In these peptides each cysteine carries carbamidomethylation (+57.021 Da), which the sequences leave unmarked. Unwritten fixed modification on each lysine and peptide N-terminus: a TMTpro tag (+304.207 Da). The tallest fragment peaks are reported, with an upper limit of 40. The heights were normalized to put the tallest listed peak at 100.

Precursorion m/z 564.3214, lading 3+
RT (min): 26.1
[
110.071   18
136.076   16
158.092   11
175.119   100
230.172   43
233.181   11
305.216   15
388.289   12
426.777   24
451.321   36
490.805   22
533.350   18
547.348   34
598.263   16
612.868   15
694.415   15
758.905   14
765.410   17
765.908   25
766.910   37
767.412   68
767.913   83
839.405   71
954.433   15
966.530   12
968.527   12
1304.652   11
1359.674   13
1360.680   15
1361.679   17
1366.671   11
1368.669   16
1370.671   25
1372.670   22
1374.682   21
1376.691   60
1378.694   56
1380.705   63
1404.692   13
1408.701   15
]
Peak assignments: 175.119 is y1 +R, 598.263 is y4 +MYE, 839.405 is y6 +QI, 954.433 is y7 +D, 426.777 is b2^2 +KD, 490.805 is b3^2 +Q, 547.348 is b4^2 +I, 612.868 is b5^2 +M, 758.905 is b7^2 +YE, 158.092 is y1-NH3, 136.076 is imm. Y, 305.216 is tag ion
Candidate peptides: {"KDQIMYER": "very high, 99%"}
Chemical formula: C62[13C]14H125N15[15N]4O21S
Monoisotopic mass: 1689.9369 Da
Explained intensity: 32%
Cleavages seen: 6 of 7
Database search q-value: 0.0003
Protein's organism: Homo sapiens

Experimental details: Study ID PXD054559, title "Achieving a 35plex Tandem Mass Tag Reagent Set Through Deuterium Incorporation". The sample was taken from Homo sapiens. The sample: material: cells. Proteolysis was carried out with trypsin. These are HCD spectra.